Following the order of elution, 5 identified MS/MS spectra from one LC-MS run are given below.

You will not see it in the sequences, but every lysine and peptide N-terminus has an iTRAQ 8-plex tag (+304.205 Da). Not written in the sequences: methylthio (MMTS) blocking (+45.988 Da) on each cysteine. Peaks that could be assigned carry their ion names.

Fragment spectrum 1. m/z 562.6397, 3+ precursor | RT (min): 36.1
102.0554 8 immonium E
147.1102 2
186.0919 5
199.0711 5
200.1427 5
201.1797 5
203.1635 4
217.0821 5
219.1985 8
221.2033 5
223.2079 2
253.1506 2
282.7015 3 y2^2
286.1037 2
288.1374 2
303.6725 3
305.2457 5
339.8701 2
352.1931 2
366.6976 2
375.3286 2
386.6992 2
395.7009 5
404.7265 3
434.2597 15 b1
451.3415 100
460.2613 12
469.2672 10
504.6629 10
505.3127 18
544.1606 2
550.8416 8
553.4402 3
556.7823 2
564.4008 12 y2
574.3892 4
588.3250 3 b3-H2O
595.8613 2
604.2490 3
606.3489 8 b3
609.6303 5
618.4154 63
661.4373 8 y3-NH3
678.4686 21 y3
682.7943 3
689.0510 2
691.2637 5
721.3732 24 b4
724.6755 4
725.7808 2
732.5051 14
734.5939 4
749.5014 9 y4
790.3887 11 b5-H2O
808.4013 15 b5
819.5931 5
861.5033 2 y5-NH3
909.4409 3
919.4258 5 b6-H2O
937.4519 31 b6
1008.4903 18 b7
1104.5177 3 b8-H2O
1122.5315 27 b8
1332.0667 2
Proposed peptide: EATDSEANIK (prob. 90%)
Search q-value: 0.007; Observed mass: 1684.897 Da

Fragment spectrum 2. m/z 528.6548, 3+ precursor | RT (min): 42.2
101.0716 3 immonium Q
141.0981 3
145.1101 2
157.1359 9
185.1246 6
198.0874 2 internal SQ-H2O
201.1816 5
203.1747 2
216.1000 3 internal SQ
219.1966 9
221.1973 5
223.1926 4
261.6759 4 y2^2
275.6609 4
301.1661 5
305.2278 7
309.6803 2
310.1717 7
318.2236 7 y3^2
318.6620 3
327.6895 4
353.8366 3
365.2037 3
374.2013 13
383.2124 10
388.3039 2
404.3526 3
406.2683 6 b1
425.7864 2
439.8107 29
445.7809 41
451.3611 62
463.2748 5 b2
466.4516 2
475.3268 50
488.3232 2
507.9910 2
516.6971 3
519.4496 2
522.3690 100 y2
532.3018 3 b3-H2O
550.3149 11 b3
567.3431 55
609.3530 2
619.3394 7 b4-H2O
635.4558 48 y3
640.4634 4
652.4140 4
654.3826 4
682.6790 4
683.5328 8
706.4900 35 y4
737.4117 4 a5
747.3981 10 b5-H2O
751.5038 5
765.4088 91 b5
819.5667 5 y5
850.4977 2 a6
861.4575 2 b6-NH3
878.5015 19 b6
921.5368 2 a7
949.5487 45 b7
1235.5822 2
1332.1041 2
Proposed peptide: TGSSQIAIAK (prob. 85%); or anything else (prob. 15%)
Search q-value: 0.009; Observed mass: 1582.943 Da

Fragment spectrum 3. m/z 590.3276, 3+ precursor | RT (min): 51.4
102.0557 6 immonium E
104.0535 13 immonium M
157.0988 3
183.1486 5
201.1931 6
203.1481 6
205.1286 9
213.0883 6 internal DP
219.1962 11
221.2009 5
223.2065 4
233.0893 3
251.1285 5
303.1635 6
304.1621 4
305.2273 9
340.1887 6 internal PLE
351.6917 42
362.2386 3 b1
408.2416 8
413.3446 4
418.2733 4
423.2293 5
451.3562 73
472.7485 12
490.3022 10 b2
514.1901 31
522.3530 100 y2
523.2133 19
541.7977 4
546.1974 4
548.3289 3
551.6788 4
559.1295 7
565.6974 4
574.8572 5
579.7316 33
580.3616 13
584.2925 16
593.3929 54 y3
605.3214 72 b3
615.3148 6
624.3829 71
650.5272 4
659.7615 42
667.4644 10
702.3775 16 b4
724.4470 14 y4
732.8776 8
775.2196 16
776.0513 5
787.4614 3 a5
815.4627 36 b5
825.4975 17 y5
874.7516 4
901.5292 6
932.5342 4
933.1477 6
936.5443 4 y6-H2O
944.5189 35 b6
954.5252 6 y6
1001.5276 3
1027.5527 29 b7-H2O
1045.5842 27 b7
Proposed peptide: GQDPLETMAAK (prob. 99%)
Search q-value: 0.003; Observed mass: 1767.961 Da

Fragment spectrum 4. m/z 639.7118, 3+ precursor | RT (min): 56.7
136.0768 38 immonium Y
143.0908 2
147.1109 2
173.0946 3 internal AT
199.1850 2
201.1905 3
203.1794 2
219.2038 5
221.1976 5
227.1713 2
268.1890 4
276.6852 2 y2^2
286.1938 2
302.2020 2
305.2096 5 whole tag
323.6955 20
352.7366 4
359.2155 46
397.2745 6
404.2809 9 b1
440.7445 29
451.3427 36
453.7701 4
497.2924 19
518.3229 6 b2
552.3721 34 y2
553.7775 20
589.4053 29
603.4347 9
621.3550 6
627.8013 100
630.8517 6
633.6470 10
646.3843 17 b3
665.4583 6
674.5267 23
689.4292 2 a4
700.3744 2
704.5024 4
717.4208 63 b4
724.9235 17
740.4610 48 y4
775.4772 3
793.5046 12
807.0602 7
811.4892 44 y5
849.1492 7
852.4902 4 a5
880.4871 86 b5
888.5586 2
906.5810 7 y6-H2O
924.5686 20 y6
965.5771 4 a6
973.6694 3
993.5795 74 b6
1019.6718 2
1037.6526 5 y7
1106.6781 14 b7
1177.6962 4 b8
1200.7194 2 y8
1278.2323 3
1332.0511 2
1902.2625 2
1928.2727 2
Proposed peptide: VNQAYIIATSTK (prob. 99%)
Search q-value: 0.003; From protein: Large ribosomal subunit protein uL6 N-terminal domain-containing protein (VitviT2T_020634, A0ABY9D6N5); Observed mass: 1916.114 Da

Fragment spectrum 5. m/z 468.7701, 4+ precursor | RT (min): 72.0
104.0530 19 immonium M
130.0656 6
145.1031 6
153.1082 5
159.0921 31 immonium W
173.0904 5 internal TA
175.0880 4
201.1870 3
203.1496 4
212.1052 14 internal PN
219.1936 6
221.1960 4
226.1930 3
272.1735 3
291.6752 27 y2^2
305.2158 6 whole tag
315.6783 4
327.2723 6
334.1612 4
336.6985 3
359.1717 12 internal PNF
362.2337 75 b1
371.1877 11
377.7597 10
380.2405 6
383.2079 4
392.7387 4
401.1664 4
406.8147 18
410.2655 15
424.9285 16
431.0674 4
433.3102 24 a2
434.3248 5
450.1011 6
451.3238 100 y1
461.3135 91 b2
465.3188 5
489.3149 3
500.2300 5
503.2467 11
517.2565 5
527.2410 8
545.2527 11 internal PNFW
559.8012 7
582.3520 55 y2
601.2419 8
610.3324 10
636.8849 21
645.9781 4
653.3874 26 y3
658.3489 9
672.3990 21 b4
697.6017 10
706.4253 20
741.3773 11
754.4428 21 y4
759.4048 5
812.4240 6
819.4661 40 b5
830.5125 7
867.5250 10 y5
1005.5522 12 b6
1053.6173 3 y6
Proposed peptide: GVPNFWLTAMK (prob. 99%)
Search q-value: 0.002; Observed mass: 1871.051 Da

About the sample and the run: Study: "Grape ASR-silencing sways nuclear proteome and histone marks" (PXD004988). Organism of origin: Vitis vinifera. Nuclei isolated; sequential NaCl, H2SO4 and SDS nuclear protein extraction; trypsin digestion; iTRAQ 8-plex labelling; SCX fractionation into 8 master fractions; nano-LC C18 on LTQ-Orbitrap Velos with CID and HCD data-dependent acquisition. Digestion of the proteins employed trypsin. Measurements were performed with LTQ Orbitrap Velos as the instrument.